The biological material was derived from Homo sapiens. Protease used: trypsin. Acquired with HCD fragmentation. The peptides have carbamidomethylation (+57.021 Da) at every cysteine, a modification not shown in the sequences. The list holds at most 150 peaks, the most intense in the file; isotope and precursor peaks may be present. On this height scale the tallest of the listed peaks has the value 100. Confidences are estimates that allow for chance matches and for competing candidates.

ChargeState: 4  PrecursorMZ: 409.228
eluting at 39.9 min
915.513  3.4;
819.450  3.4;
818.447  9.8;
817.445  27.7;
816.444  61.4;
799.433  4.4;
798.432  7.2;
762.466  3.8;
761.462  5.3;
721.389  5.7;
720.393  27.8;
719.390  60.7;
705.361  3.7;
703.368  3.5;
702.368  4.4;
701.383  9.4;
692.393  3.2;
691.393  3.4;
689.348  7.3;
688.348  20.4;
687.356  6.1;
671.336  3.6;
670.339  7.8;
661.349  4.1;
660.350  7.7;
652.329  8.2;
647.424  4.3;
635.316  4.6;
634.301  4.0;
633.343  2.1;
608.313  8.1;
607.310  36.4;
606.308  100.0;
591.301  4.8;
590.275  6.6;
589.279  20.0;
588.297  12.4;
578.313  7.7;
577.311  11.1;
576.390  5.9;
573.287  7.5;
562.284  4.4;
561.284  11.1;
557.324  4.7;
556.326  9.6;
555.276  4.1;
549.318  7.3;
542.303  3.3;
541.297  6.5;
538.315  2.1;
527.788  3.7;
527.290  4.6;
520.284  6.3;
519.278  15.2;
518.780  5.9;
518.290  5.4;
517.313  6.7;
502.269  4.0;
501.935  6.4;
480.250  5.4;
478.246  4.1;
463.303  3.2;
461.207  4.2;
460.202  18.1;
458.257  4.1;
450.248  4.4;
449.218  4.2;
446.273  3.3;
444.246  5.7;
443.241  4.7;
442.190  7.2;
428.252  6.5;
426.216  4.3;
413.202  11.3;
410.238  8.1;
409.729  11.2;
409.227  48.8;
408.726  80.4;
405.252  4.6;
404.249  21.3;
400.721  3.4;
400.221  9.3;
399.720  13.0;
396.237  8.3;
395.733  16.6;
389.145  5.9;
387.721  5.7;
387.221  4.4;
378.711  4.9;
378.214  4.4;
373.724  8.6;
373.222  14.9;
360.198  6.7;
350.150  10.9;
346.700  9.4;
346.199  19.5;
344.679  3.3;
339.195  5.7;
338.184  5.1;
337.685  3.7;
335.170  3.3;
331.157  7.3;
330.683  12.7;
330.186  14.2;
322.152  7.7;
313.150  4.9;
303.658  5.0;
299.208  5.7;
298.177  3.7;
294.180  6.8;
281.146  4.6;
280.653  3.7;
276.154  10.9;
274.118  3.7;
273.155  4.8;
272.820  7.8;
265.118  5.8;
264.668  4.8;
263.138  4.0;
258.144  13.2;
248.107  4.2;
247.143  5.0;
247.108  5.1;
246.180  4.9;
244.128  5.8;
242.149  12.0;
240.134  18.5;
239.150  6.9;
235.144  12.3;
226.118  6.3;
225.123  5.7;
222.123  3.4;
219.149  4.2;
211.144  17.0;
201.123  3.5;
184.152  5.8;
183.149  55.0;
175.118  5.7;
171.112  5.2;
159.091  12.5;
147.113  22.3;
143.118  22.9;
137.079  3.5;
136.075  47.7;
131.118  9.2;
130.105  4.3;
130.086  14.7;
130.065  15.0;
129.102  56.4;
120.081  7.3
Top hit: LQKWYVPLSDKEK
Probability: 0.99
Competing matches: none close
PTMs: none; Elemental formula: C77H120N18O21; Calculated monoisotopic mass: 1632.8875 Da; Intensity explained: 59%; Cleavages seen: 10 of 12; Protein match: AP-1 complex subunit sigma-2 (AP1S2, P56377); Species: Homo sapiens; Neutral mass: 1632.883 Da; Order taken from the database: L1-Q2, K3-W4
Peaks accounted for: 129.102 y1-H2O, 130.086 y1-NH3, 130.105 y1-H2O 13C, 136.075 imm. Y, 137.079 imm. Y 13C, 147.113 y1, 159.091 imm. W, 183.149 int. PL-CO, 184.152 int. PL-CO 13C, 201.123 int. LS, 211.144 int. PL, 225.123 b2-NH3, 235.144 int. YV-CO, 242.149 b2, 244.128 int. DK, 258.144 y2-H2O, 263.138 int. YV, 272.820 y7³⁺, 273.155 y7³⁺ 13C, 276.154 y2, 298.177 int. PLS, 303.658 y5²⁺, 322.152 int. WY-CO, 350.150 int. WY, 360.198 b5²⁺, 387.221 y3-NH3, 399.720 y7-H2O²⁺, 400.221 y7-H2O²⁺ 13C, 400.721 y7-H2O²⁺ 13C2, 404.249 y3, 405.252 y3 13C, 409.227 precursor⁴⁺, 413.202 int. PLSD, 443.241 int. QKW, 444.246 int. LSDK, 449.218 int. WYV, 458.257 b7²⁺, 460.202 int. SDKE, 461.207 int. SDKE 13C, 478.246 int. KWY, 519.278 y4, 520.284 y4 13C, 538.315 b4-H2O, 541.297 int. PLSDK, 542.303 int. PLSDK 13C, 556.326 b4, 557.324 b4 13C, 577.311 int. KWYV, 578.313 int. KWYV 13C, 588.297 y5-H2O, 589.279 y5-NH3, 606.308 y5, 607.310 y5 13C, 608.313 y5 13C2, 670.339 int. PLSDKE, 671.336 int. PLSDKE 13C, 691.393 a5, 719.390 b5, 720.393 b5 13C, 798.432 y7-H2O, 799.433 y7-H2O 13C, 816.444 y7, 817.445 precursor²⁺, 915.513 b7